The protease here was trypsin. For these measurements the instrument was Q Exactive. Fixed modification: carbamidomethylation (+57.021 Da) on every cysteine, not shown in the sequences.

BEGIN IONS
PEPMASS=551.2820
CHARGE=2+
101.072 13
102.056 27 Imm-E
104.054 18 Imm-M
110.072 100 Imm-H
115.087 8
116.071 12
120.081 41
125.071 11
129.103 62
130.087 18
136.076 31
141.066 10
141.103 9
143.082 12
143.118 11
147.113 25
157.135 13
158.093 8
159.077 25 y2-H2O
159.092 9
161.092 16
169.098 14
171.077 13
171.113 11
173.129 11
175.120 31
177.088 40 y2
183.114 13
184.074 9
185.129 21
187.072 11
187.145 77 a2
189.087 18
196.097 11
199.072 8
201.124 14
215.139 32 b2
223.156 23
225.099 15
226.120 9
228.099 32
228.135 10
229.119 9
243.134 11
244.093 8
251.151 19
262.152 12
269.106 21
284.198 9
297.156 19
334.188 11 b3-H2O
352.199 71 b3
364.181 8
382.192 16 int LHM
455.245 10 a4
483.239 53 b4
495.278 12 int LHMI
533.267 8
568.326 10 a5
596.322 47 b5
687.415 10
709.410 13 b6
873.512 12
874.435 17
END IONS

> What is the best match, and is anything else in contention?
TLHMILESTG
Match confidence: 99%
Next best: n/a

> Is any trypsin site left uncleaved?
No.

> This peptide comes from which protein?
Nuclear protein localization protein 4 (npl4, Q7SH49), residues 591 to 600; the same sequence is also encoded elsewhere (other genes: 1).

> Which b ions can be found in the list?
b2, b3, b4, b5 and b6.

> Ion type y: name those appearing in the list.
y2.